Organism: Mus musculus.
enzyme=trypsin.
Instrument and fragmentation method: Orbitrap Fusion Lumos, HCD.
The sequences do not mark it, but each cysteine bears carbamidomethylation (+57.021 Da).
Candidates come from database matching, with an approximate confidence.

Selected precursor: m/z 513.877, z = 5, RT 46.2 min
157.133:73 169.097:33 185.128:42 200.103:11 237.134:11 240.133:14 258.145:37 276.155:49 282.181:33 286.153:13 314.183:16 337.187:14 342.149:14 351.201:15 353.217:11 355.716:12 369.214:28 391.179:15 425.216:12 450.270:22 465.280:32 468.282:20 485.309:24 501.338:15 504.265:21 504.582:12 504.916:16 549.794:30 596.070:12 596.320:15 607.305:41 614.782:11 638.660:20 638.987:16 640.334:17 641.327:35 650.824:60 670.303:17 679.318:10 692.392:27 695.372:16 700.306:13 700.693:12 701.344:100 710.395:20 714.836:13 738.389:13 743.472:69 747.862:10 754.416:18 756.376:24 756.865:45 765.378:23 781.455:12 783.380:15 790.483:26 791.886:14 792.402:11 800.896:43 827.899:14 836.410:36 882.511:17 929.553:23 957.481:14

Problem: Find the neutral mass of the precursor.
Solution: M = (m/z − 1.00728) × 5 = 2564.349 Da.

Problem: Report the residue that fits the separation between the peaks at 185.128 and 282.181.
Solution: For a gap of 97.053, the match is proline (P), with residue mass 97.053.

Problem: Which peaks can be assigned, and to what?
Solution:
- 276.155: y2
- 391.179: y3
- 504.265: y4
- 641.327: y5
- 754.416: y6
- 882.511: y7
- 549.794: y9(2+)
- 607.305: y10(2+)
- 650.824: y11(2+)
- 701.344: y12(2+)
- 765.378: y13(2+)
- 800.896: y14(2+)
- 836.410: y15(2+)
- 957.481: y16(2+)
- 638.660: y16(3+)
- 700.693: y18(3+)
- 738.389: y19(3+)
- 185.128: b2
- 282.181: b3
- 353.217: b4
- 258.145: y2-18
- 756.376: y13-18(2+)
- 756.865: y13-17(2+)
- 791.886: y14-18(2+)
- 827.899: y15-17(2+)
- 157.133: a2
- 169.097: internal AP
- 200.103: internal AQ
- 240.133: internal APA
- 314.183: internal K[+114.0429]A
- 369.214: internal PALS
- 468.282: internal PALSV

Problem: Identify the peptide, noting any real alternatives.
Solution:
#1 LAPALSVK[+114.0429]AAQTSDSEKIHLDEK (very strong, 99%)

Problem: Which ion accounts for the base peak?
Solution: You are looking at y12(2+) at m/z 701.344, which corresponds to the last 12 residues (TSDSEKIHLDEK), charge 2+.